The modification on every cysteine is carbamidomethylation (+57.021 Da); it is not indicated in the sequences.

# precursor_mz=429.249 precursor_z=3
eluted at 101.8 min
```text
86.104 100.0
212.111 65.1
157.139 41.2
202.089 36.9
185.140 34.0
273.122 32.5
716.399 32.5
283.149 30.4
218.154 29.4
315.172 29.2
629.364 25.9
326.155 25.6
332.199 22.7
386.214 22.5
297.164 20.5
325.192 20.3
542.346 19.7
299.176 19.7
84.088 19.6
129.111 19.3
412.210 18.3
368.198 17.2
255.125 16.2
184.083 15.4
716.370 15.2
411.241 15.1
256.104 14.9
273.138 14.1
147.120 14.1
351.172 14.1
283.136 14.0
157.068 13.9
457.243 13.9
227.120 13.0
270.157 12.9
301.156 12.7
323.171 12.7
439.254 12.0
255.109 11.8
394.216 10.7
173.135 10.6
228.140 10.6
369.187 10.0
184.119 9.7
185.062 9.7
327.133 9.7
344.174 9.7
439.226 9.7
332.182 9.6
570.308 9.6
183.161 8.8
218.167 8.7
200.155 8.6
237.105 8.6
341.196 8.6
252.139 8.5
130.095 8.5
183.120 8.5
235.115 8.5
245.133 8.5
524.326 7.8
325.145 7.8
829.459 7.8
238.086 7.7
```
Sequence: AINSAISSLPNAK
Probability: 0.98
Molecular formula: C55H96N16O19; Calculated mass: 1284.7038 Da; Precursor neutral mass: 1284.725 Da; Stretches of unproven order: A1-N3, L9-P10, A12-K13
Fragment annotation:
```text
86.104 100.0 [?]
212.111 65.1 [?]
157.139 41.2 [?]
202.089 36.9 [?]
185.140 34.0 [?]
273.122 32.5 [?]
716.399 32.5 [y7]
283.149 30.4 [?]
218.154 29.4 [y2]
315.172 29.2 [y3-NH3]
629.364 25.9 [y6]
326.155 25.6 [?]
332.199 22.7 [y3]
386.214 22.5 [b4]
297.164 20.5 [?]
325.192 20.3 [?]
542.346 19.7 [y5]
299.176 19.7 [b3]
84.088 19.6 [?]
129.111 19.3 [?]
412.210 18.3 [?]
368.198 17.2 [b4-H2O]
255.125 16.2 [?]
184.083 15.4 [?]
716.370 15.2 [?]
411.241 15.1 [y4-H2O]
256.104 14.9 [?]
273.138 14.1 [?]
147.120 14.1 [?]
351.172 14.1 [?]
283.136 14.0 [?]
157.068 13.9 [?]
457.243 13.9 [b5]
227.120 13.0 [?]
270.157 12.9 [?]
301.156 12.7 [?]
323.171 12.7 [?]
439.254 12.0 [?]
255.109 11.8 [?]
394.216 10.7 [?]
173.135 10.6 [?]
228.140 10.6 [?]
369.187 10.0 [b4-NH3]
184.119 9.7 [?]
185.062 9.7 [?]
327.133 9.7 [?]
344.174 9.7 [?]
439.226 9.7 [b5-H2O]
332.182 9.6 [?]
570.308 9.6 [?]
183.161 8.8 [?]
218.167 8.7 [?]
200.155 8.6 [?]
237.105 8.6 [?]
341.196 8.6 [?]
252.139 8.5 [?]
130.095 8.5 [?]
183.120 8.5 [?]
235.115 8.5 [?]
245.133 8.5 [?]
524.326 7.8 [?]
325.145 7.8 [?]
829.459 7.8 [?]
238.086 7.7 [?]
```

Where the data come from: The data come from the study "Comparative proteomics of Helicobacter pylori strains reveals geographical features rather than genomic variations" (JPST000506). Recorded for this sample: organism: Helicobacter pylori. The peptides come from proteins digested with trypsin.